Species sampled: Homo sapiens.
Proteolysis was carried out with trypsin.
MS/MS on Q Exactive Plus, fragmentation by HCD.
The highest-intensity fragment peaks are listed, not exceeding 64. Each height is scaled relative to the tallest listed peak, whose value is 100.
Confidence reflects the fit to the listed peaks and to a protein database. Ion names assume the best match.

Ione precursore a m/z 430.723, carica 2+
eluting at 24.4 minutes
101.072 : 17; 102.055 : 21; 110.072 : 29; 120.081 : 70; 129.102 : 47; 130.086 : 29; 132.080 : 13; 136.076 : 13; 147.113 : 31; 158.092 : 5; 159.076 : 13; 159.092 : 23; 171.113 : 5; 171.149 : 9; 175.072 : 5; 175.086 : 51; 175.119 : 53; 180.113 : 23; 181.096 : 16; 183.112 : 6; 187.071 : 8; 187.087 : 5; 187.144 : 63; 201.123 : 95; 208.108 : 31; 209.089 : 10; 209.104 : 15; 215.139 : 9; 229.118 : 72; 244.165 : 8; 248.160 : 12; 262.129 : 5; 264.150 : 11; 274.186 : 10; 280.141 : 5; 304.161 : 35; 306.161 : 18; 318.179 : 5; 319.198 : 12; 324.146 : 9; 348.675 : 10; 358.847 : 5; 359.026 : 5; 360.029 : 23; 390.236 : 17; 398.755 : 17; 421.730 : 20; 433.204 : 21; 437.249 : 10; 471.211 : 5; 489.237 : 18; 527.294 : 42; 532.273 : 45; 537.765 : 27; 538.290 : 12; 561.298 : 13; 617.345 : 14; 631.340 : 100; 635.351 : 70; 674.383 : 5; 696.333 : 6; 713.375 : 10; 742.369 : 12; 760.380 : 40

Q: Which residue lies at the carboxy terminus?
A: K, lysine.

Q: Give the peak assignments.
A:
147.113 → y1
248.160 → y2
319.198 → y3
390.236 → y4
527.294 → y5
264.150 → y5²⁺
713.375 → y6
471.211 → b3
129.102 → y1-H2O
130.086 → y1-NH3
348.675 → y6-NH3²⁺
306.161 → a2
280.141 → int. HAA
110.072 → imm H
120.081 → imm F
159.092 → imm W

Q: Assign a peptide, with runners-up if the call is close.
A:
1) FWHAATK (0.99)

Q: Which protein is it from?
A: Protein RER1 (RER1, O15258), residues 121 to 127.